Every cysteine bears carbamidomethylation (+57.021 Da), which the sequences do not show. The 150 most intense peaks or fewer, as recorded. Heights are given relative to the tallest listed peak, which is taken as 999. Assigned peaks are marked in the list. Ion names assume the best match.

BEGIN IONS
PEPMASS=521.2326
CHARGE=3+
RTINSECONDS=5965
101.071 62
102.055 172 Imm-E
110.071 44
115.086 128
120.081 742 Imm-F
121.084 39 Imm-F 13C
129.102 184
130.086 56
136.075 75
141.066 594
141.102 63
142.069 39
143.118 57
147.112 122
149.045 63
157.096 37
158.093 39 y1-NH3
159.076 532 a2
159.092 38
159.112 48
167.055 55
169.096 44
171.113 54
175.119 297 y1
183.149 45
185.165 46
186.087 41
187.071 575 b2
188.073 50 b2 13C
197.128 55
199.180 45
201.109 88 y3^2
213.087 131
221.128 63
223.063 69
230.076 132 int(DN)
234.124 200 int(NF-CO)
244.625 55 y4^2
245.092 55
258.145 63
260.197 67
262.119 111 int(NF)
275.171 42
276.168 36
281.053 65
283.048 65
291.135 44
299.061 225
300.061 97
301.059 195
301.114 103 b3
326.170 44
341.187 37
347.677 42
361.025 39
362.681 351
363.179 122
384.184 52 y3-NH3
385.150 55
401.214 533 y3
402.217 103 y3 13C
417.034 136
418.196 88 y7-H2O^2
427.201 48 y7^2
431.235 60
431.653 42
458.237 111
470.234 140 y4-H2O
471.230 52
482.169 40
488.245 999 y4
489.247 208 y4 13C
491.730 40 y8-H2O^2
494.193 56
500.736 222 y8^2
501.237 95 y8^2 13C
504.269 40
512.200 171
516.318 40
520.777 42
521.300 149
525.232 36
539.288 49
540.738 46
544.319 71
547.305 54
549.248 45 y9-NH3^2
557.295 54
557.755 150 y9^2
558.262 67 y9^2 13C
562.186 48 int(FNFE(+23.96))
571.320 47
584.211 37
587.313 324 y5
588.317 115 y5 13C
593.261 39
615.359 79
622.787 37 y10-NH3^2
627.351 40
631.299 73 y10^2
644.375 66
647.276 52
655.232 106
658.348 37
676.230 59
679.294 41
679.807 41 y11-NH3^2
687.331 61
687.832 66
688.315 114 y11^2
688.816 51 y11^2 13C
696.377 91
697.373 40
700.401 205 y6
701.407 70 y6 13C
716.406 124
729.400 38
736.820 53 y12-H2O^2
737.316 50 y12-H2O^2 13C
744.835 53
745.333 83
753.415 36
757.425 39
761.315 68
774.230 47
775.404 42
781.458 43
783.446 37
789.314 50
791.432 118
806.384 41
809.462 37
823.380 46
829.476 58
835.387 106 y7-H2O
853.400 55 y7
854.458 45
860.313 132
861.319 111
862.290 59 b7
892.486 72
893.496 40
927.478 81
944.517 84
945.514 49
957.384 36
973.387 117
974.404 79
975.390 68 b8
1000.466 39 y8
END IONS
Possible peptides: {"ADNFNFELVSPER with an aluminium ion in place of three protons (+23.958 Da); the site is not settled": 0.90}
Measured neutral mass: 1560.676 Da

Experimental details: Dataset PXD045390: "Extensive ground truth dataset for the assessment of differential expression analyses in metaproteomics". Cleavage enzyme: trypsin. These are HCD spectra acquired on Orbitrap Exploris 480.